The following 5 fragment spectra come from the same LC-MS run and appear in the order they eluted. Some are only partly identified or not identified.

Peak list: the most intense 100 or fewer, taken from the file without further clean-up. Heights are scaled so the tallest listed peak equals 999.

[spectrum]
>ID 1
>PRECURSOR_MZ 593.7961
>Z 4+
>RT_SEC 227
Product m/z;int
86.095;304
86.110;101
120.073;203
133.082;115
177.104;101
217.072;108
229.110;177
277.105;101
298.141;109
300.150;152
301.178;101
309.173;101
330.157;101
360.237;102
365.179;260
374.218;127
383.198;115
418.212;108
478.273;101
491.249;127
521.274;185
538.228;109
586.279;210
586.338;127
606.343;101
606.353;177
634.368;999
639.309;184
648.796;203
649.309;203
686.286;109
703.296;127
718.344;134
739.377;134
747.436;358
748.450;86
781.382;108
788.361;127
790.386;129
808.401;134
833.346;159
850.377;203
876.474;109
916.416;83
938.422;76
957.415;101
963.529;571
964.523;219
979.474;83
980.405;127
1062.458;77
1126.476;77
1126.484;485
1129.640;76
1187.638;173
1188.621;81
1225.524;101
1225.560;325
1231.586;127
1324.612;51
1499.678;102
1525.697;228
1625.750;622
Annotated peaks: 86.095 [imm. L/I], 300.150 [int. DLA], 309.173 [b6-NH3²⁺], 365.179 [y3], 374.218 [b7²⁺], 478.273 [int. VHQL], 521.274 [b5], 634.368 [b6], 648.796 [y11²⁺], 686.286 [y6-NH3], 739.377 [y19³⁺], 747.436 [b7], 833.346 [y7-NH3], 850.377 [y7], 963.529 [b9], 1126.484 [y9], 1129.640 [b11-H2O], 1225.560 [y10], 1625.750 [y14]
Peptide call: GVVHQLITDLAVFEFSHNAM[Oxidation]K (99%)
Formula: C107H166N28O31S; Theoretical neutral mass: 2371.1995 Da; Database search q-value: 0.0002

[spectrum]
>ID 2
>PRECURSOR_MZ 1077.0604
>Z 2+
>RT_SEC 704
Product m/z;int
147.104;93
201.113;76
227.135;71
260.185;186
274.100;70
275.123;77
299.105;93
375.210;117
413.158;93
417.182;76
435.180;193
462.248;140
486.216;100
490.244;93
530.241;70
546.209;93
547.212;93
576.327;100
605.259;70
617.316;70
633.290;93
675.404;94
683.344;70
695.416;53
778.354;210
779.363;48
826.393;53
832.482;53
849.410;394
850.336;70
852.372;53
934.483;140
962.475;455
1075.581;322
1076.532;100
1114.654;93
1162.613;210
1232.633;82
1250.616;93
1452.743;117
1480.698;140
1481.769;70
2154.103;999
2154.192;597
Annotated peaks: 417.182 [b3-H2O], 462.248 [y4], 547.212 [b4-NH3], 849.410 [b7], 962.475 [b8], 1162.613 [b10], 1232.633 [b11-NH3]
Peptide call: RYDELTALLSSTEVISDIK (60%)

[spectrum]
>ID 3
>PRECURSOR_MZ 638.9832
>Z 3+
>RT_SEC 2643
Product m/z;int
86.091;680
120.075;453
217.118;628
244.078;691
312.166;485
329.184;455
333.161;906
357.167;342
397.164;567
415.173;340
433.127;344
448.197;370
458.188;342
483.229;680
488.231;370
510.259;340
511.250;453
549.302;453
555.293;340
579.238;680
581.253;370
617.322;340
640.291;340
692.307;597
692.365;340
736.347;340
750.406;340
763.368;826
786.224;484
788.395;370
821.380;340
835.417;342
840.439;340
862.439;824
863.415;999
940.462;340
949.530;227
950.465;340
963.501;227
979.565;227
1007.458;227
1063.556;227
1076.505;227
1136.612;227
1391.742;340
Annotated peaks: 448.197 [y4], 510.259 [b5-H2O], 579.238 [y5], 736.347 [b7-H2O], 763.368 [y7], 835.417 [b8-H2O], 862.439 [y8], 940.462 [b9]
Peptide call: EGLDLPEVSLVAIMDADK (90%)
Formula: C83H139N19O30S; Theoretical neutral mass: 1913.9656 Da; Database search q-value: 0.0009

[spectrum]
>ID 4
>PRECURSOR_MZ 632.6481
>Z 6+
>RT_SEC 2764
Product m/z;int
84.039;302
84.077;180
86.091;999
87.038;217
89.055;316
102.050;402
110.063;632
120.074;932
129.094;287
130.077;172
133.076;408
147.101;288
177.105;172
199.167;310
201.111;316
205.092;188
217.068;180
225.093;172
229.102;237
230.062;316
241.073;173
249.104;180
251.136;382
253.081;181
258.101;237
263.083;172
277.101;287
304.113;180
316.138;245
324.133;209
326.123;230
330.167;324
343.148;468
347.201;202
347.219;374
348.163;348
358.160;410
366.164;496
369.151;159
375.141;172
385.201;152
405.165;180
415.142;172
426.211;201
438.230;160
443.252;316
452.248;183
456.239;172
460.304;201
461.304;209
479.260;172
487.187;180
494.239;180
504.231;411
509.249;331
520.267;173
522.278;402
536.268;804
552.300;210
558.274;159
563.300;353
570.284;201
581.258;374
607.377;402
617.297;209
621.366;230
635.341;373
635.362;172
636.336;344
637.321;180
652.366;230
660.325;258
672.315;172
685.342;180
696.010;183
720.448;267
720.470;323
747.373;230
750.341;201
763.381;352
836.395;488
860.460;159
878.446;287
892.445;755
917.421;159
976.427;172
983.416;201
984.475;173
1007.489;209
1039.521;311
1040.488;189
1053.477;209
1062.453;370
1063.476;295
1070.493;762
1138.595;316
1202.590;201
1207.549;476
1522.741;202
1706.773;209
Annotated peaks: 348.163 [b3-H2O], 479.260 [b4], 520.267 [b9²⁺], 563.300 [y5], 635.341 [b6], 660.325 [y6-H2O], 836.395 [y8], 892.445 [b8], 1007.489 [y19²⁺], 1039.521 [b9], 1053.477 [y10-NH3], 1070.493 [y10], 1138.595 [b10], 1207.549 [y11]
Peptide call: IHDLGVQEFVIINDLALGHDASIIHSFSADSESLK (90%)
Formula: C169H264N44O55; Theoretical neutral mass: 3789.9214 Da; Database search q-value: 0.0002

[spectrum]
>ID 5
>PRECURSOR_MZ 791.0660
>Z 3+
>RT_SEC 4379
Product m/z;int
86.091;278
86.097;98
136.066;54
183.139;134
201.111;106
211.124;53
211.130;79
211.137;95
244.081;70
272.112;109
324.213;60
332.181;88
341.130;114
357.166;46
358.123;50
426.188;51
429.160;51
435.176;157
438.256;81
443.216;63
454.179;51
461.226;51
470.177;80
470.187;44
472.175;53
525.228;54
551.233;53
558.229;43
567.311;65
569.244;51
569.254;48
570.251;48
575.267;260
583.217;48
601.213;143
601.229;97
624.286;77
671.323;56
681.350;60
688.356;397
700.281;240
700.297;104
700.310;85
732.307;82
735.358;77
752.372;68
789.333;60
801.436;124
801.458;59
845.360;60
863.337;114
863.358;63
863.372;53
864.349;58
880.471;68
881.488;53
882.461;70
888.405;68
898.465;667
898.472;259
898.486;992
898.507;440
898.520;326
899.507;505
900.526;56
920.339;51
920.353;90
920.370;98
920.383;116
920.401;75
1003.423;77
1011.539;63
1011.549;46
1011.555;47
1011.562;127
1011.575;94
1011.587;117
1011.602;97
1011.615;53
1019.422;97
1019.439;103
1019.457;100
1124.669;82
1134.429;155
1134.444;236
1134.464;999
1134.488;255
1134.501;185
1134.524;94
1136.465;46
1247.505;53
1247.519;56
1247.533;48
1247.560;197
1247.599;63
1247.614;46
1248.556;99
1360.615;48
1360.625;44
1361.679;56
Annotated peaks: 86.097 [imm. L/I], 357.166 [b3-NH3], 443.216 [b4-H2O], 461.226 [b4], 624.286 [b5], 671.323 [b12²⁺], 801.436 [y6], 898.472 [b16²⁺]
Peptide call: MKNSYGLSAFLETKPKEYHK (90%)
Formula: C108H167N27O31S; Theoretical neutral mass: 2370.2042 Da; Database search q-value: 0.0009

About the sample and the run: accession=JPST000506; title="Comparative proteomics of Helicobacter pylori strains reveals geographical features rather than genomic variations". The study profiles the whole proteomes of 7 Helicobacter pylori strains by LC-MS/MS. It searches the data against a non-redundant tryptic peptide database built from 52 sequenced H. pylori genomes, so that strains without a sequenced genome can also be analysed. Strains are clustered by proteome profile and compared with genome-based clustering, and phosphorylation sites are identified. Experimental condition: organism: Helicobacter pylori. Digestion protease: trypsin.